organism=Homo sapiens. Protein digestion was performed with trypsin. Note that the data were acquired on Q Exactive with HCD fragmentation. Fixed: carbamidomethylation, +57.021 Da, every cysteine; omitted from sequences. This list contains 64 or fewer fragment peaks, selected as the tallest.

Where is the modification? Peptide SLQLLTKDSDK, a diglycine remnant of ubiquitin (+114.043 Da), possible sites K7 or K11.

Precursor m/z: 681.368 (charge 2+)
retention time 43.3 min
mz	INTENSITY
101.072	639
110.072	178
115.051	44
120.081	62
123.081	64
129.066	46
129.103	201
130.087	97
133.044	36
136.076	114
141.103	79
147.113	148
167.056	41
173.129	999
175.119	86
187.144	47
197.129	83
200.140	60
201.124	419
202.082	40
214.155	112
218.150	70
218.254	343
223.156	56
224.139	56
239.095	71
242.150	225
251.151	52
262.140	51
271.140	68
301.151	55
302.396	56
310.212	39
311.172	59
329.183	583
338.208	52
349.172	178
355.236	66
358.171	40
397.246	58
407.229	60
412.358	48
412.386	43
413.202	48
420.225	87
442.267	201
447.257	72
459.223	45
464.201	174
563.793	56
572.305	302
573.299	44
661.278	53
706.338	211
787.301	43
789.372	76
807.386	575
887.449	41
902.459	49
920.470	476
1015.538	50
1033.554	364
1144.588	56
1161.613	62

The modification lies on K7, hence SLQLLTK[GG]DSDK. Take y1 at 147.113, y3 at 349.172 and y4 at 464.201: this evidence fits K7 and not K11.

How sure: 0.99
Matched peaks: 147.11 = y1 | 262.14 = y2 | 349.17 = y3 | 464.20 = y4 | 706.34 = y5 | 807.39 = y6 | 920.47 = y7 | 1033.55 = y8 | 1161.61 = y9 | 201.12 = b2 | 329.18 = b3 | 442.27 = b4 | 129.10 = y1-H2O | 130.09 = y1-NH3 | 789.37 = y6-H2O | 902.46 = y7-H2O | 1015.54 = y8-H2O | 1144.59 = y9-NH3 | 572.31 = y9-H2O++ | 311.17 = b3-H2O | 173.13 = a2 | 214.16 = int. LQ-CO | 242.15 = int. LQ | 355.24 = int. LQL | 358.17 = int. K[GG]D | 459.22 = int. TK[GG]D | 101.07 = imm(Q)